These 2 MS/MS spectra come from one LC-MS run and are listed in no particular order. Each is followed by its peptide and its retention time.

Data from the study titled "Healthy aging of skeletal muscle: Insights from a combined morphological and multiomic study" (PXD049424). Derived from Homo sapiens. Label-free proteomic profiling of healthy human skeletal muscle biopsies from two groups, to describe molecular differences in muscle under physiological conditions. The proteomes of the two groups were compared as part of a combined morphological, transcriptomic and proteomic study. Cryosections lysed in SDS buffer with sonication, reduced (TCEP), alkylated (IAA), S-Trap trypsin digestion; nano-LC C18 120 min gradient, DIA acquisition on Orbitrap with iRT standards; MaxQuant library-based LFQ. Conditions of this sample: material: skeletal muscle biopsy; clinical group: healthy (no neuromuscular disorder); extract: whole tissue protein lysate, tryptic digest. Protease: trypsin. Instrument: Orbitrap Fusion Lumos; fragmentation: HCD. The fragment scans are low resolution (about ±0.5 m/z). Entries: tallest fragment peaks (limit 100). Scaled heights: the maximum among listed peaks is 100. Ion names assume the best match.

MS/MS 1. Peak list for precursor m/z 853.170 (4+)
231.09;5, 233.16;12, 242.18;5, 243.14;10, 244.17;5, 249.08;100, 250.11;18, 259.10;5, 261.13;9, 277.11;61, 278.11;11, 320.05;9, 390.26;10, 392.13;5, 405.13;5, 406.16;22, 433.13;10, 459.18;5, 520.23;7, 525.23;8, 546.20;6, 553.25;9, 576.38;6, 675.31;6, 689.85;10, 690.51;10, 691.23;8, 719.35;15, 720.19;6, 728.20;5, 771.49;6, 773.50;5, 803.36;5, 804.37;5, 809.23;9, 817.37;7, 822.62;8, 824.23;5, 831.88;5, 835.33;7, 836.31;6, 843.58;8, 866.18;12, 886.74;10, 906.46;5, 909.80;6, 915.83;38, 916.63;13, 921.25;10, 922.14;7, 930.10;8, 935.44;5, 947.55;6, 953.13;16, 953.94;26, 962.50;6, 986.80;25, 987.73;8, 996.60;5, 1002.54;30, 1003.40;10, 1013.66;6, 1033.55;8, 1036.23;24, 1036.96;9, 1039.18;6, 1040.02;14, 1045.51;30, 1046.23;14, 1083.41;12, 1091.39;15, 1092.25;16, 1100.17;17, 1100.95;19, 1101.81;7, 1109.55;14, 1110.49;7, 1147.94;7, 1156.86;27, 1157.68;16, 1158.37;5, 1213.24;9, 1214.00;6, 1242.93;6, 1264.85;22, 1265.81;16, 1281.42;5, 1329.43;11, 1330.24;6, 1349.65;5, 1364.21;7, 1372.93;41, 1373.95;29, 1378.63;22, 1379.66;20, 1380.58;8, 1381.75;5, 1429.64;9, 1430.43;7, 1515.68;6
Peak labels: 261.13 y2 +NK | 392.13 y3 +M | 520.23 y5 +GA | 719.35 y7 +AQ | 962.50 y10 +GAD | 1109.55 y11 +F | 1281.42 y13 +GD | 1378.63 y14 +P | 689.85 y14++ | 1515.68 y15 +H | 822.62 y16++ +K | 866.18 y17++ +S | 930.10 y18++ +Q | 986.80 y19++ +L | 1036.23 y20++ +V | 691.23 y20+++ | 1100.17 y21++ +Q | 1156.86 y22++ +I | 1213.24 y23++ +I | 809.23 y23+++ | 1264.85 y24++ +C | 1329.43 y25++ +E | 886.74 y25+++ | 1372.93 y26++ +S | 915.83 y26+++ | 1429.64 y27++ +I | 1002.54 y28+++ +F | 1045.51 y29+++ +E | 277.11 b2 +YL | 406.16 b3 +E | 553.25 b4 +F | 243.14 y2-H2O | 817.37 y8-NH3 | 259.10 b2-H2O | 249.08 a2 | 720.19 y7 iso1 | 1110.49 y11 iso1 | 1379.66 y14 iso1
Suggested sequence: YLEFISECIIQVLQSKHPGDFGADAQGAMNK
Estimated probability: 0.99
Recorded at 100.2 min

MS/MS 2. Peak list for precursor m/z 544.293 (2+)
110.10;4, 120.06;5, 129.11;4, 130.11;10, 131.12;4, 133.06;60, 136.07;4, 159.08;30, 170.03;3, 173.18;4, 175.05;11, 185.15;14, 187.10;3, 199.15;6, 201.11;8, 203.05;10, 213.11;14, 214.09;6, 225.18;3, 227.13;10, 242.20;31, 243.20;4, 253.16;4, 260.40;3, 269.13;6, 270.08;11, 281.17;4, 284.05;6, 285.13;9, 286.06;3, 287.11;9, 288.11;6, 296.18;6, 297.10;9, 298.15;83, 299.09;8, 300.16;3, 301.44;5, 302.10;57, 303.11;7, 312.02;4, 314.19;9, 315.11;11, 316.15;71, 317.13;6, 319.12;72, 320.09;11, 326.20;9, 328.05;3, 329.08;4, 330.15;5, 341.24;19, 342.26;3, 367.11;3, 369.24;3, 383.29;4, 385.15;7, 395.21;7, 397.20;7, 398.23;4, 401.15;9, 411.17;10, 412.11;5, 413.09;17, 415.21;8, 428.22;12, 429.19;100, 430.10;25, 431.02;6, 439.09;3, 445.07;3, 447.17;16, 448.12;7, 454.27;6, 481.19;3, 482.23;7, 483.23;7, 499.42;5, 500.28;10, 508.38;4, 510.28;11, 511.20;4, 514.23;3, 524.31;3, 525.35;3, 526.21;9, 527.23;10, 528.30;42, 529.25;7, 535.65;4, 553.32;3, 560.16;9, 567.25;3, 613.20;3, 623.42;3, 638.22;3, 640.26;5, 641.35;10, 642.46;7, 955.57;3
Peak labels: 133.06 y1 +N | 319.12 y2 +W | 447.17 y3 +Q | 560.16 y4 +I | 203.05 b2 +DS | 316.15 b3 +L | 528.30 b5 +LV | 641.35 b6 +I | 302.10 y2-NH3 | 185.15 b2-H2O | 298.15 b3-H2O | 411.17 b4-H2O | 510.28 b5-H2O | 623.42 b6-H2O | 175.05 a2 | 500.28 a5 | 429.19 b4 or y3-H2O | 159.08 imm. W | 511.20 b5-H2O iso1 | 529.25 b5 iso1
Suggested sequence: DSLLVIQWN
Estimated probability: 0.99
Recorded at 92.4 min